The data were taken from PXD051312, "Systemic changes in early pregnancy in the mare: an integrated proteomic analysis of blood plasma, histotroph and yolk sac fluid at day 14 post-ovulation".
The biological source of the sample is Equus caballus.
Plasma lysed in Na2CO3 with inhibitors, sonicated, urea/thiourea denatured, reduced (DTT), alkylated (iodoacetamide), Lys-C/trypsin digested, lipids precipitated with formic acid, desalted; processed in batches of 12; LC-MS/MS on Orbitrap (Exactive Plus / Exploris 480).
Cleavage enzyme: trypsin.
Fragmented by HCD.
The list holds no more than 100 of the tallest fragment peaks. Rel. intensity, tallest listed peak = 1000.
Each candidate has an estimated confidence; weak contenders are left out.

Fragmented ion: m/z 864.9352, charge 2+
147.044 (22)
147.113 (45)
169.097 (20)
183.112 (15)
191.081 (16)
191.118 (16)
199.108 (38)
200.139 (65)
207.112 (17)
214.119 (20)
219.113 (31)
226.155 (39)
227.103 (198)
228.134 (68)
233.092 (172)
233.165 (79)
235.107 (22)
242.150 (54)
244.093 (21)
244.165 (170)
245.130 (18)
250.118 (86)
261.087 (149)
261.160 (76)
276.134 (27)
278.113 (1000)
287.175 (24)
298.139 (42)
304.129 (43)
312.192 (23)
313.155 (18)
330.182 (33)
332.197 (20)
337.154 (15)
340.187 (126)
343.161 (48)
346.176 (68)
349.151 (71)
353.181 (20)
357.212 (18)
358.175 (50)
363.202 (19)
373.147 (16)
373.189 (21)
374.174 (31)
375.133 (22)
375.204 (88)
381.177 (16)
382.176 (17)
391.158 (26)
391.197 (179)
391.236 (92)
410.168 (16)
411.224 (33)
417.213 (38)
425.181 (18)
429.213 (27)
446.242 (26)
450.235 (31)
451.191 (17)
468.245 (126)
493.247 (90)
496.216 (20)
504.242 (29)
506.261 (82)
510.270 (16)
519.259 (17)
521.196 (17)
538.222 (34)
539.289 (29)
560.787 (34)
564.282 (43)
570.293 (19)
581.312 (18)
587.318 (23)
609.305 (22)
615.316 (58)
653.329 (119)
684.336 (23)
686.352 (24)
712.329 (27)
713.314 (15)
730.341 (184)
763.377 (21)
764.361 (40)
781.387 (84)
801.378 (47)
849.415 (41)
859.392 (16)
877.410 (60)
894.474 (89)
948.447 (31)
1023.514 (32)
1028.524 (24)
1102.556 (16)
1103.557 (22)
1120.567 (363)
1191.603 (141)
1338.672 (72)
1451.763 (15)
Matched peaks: 147.113 = y(1) +K; 244.165 = y(2) +P; 391.236 = y(3) +F; 506.261 = y(4) +D; 653.329 = y(5) +F; 781.387 = y(6) +Q; 894.474 = y(7) +I; 1023.514 = y(8) +E; 1120.567 = y(9) +P; 560.787 = y(9)^2; 1191.603 = y(10) +A; 1338.672 = y(11) +F; 1451.763 = y(12) +L; 278.113 = b(2) +YN; 391.197 = b(3) +L; 609.305 = b(5) +FA; 226.155 = y(2)-H2O; 763.377 = y(6)-H2O; 764.361 = y(6)-NH3; 1102.556 = y(9)-H2O; 261.087 = b(2)-NH3; 373.189 = b(3)-H2O; 374.174 = b(3)-NH3; 250.118 = a(2); 363.202 = a(3); 581.312 = a(5); 169.097 = int(AP); 191.118 = int(FA-CO); 199.108 = int(PE-CO); 200.139 = int(NL-CO); 219.113 = int(FA); 227.103 = int(PE); 228.134 = int(NL); 233.165 = int(LF-CO); 242.150 = int(IQ); 245.130 = int(FP); 261.160 = int(LF); 276.134 = int(QF); 298.139 = int(APE); 332.197 = int(LFA); 340.187 = int(PEI); 375.204 = int(NLF); 391.158 = int(QFD); 410.168 = int(FDF); 411.224 = int(APEI); 446.242 = int(NLFA); 468.245 = int(PEIQ); 504.242 = int(IQFD); 615.316 = int(PEIQF); 730.341 = int(PEIQFD); 1103.557 = y(9)-H2O iso1
Candidate: YNLFAPEIQFDFPK (0.99)
Formula: C85H117N17O22 | Precursor error: -0.0 ppm | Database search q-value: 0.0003 | Observed mass: 1727.856 Da | Residues whose order the peaks leave open: Y1-N2